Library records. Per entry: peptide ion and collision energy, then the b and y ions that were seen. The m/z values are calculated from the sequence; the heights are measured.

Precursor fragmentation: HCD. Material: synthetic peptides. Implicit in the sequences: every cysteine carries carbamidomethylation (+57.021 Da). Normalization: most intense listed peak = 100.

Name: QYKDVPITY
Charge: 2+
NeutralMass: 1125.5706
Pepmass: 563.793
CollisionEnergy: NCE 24
Ion m/z|intensity|Ion
182.081|45|y1
283.129|100|y2
292.129|1|b2
366.190|11|b6++
422.732|8|b7++
473.256|27|b8++
493.266|17|y4
634.320|21|b5
731.372|3|b6
835.456|4|y7
844.456|59|b7
945.504|20|b8
$$$$

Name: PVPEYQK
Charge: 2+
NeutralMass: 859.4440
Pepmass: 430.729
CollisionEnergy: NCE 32
Ion m/z|intensity|Ion
147.113|17|y1
197.128|27|b2
275.171|7|y2
332.669|20|y5++
438.235|26|y3
567.277|7|y4
664.330|100|y5
763.398|17|y6
$$$$

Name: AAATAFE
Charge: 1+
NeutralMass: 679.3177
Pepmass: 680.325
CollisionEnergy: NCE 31
Ion m/z|intensity|Ion
143.081|6|b2
148.060|8|y1
214.119|24|b3
295.129|56|y2
315.166|76|b4
366.166|21|y3
386.203|100|b5
467.214|24|y4
533.272|45|b6
538.251|12|y5
$$$$

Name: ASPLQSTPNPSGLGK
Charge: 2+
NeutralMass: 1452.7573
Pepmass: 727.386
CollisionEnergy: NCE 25
Ion m/z|intensity|Ion
204.134|4|y2
256.129|3|b3
369.213|4|b4
374.240|2|y4
479.254|1|y10++
497.272|6|b5
543.283|3|y11++
558.325|6|y6
584.304|3|b6
648.351|100|y13++
685.352|3|b7
691.867|5|y14++
769.420|27|y8
870.468|9|y9
896.447|1|b9
957.500|26|y10
1085.559|14|y11
1198.643|3|y12
1250.638|2|b13
1295.695|2|y13
$$$$